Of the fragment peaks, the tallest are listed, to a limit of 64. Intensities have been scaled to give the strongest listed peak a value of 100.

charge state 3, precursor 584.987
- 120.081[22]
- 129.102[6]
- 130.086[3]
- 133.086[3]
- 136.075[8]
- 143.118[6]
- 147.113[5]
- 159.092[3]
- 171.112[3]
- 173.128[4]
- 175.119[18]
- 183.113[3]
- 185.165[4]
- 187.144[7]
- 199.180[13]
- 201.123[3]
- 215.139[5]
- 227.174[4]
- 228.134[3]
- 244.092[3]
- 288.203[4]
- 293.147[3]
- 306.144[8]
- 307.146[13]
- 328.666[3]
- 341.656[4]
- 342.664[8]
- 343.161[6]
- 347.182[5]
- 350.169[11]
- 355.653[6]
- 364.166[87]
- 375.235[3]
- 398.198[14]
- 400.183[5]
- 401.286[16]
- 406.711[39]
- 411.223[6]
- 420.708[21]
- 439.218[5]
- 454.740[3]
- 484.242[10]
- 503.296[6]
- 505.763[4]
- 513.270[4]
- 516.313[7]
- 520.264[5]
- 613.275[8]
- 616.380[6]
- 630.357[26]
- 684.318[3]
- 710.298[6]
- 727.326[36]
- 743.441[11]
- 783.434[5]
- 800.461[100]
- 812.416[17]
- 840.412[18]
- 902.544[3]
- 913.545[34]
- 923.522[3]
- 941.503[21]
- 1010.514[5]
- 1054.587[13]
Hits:
#1 [Carbamyl]-FRHENIIGINDIIR | confident
Mods: carbamylation on the N-terminus; Molecular formula: C77H125N25O22; Monoisotopic mass: 1751.9431 Da; Explained intensity: 69%; Cleavages seen: 12 of 13; Species: Homo sapiens
Matched peaks:
- 120.081[22] [Imm-F]
- 129.102[6] [?]
- 130.086[3] [?]
- 133.086[3] [?]
- 136.075[8] [?]
- 143.118[6] [internal-IG-CO]
- 147.113[5] [?]
- 159.092[3] [?]
- 171.112[3] [internal-IG]
- 173.128[4] [?]
- 175.119[18] [y1]
- 183.113[3] [?]
- 185.165[4] [?]
- 187.144[7] [?]
- 199.180[13] [internal-II-CO]
- 201.123[3] [?]
- 215.139[5] [?]
- 227.174[4] [internal-II]
- 228.134[3] [internal-NI]
- 244.092[3] [internal-EN]
- 288.203[4] [y2]
- 293.147[3] [?]
- 306.144[8] [?]
- 307.146[13] [b4(2+)]
- 328.666[3] [?]
- 341.656[4] [?]
- 342.664[8] [?]
- 343.161[6] [internal-IND]
- 347.182[5] [b2]
- 350.169[11] [?]
- 355.653[6] [b5-NH3(2+)]
- 364.166[87] [b5(2+)]
- 375.235[3] [?]
- 398.198[14] [?]
- 400.183[5] [internal-GIND]
- 401.286[16] [y3]
- 406.711[39] [?]
- 411.223[6] [?]
- 420.708[21] [b6(2+)]
- 439.218[5] [?]
- 454.740[3] [?]
- 484.242[10] [b3]
- 503.296[6] [?]
- 505.763[4] [b8(2+)]
- 513.270[4] [?]
- 516.313[7] [y4]
- 520.264[5] [?]
- 613.275[8] [?]
- 616.380[6] [?]
- 630.357[26] [y5]
- 684.318[3] [?]
- 710.298[6] [b5-NH3]
- 727.326[36] [b5]
- 743.441[11] [y6]
- 783.434[5] [y7-NH3]
- 800.461[100] [y7]
- 812.416[17] [a6]
- 840.412[18] [b6]
- 902.544[3] [?]
- 913.545[34] [y8]
- 923.522[3] [?]
- 941.503[21] [?]
- 1010.514[5] [b8]
- 1054.587[13] [?]

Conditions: Sample origin: Homo sapiens. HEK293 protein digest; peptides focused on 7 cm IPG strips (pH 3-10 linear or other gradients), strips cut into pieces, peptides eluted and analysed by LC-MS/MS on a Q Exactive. Recorded for this sample: run type: fraction series; strain: HEK293; material: cells; dose: 250 µg peptide; fraction: 04. Enzyme used for proteolysis: trypsin. Fragmentation technique: HCD.